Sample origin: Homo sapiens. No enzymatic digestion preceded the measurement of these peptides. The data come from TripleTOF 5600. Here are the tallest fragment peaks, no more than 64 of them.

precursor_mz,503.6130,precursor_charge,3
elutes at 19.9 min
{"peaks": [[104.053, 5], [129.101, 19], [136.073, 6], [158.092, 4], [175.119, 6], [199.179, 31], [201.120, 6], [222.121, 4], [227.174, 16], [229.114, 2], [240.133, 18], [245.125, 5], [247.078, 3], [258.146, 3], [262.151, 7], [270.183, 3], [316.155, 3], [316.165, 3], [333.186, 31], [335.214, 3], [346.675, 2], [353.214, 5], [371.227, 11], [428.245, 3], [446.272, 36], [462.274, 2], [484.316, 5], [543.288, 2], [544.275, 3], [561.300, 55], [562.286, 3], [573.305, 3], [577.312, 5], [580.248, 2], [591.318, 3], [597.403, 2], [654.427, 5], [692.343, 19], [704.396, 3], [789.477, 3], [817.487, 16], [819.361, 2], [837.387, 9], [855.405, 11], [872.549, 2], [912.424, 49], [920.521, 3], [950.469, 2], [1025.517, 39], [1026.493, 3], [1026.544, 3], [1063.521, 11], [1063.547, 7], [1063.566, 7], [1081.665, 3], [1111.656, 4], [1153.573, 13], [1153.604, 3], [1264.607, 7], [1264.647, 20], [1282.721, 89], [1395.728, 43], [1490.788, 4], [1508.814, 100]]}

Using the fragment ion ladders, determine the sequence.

The precursor at m/z 503.6130 with charge 3+ has a neutral mass of 1507.817 Da.

With water plus a proton (19.018) as the starting point, the y ladder from the C-terminus reads:
y1 175.119: +156.101 = R
y2 262.151: +87.032 = S
y3 333.186: +71.035 = A
y4 446.272: +113.086 = L/I
y5 561.300: +115.028 = D
y6 692.343: +131.043 = M
y7 855.405: +163.062 = Y
y8 912.424: +57.019 = G
y9 1025.517: +113.093 = L/I
y10 1153.604: +128.087 = K
y12 1395.728: +242.124 = possibly E + L/I, or K + N (order not shown)
How far from the last y ion to MH+? 113.10 = L/I

b series, reading in from the N-terminus, initial value a proton (1.007):
b2 227.174: +226.167 = a gap consistent with L/I + L/I
b4 484.316: +257.142 = possibly E + K, or R + T (order not shown)
b5 597.403: +113.087 = L/I
b6 654.427: +57.024 = G
b7 817.487: +163.060 = Y
b9 1063.547: +246.060 = possibly D + M (order not shown)

The complement of y 1395.728 lies 113.07 from b 227.174: L/I
The complement of y 1153.604 lies 129.05 from b 227.174: E

We match the spectrum to LLEKLGYMDLASR, calculated mass 1507.807 Da. Caveat: nothing in these steps tells L from I.

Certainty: secure
Fragment matches:
* 104.053 = Imm-M
* 136.073 = Imm-Y
* 158.092 = y1-17
* 175.119 = y1
* 199.179 = a2
* 201.120 = DL-28 internal
* 227.174 = b2
* 229.114 = DL internal
* 240.133 = EK-18 internal
* 245.125 = y2-17
* 247.078 = MD internal
* 258.146 = EK internal
* 262.151 = y2
* 316.165 = y3-17
* 333.186 = y3
* 346.675 = y6^2
* 353.214 = LEK-18 internal
* 371.227 = LEK internal
* 428.245 = EKLG internal
* 446.272 = y4
* 462.274 = KLGY internal
* 484.316 = b4
* 543.288 = y5-18
* 544.275 = y5-17
* 561.300 = y5
* 577.312 = y10^2
* 597.403 = b5
* 654.427 = b6
* 692.343 = y6
* 789.477 = a7
* 817.487 = b7
* 837.387 = y7-18
* 855.405 = y7
* 912.424 = y8
* 1025.517 = y9
* 1063.547 = b9
* 1153.604 = y10
* 1264.647 = y11-18
* 1395.728 = y12
* 1508.814 = prec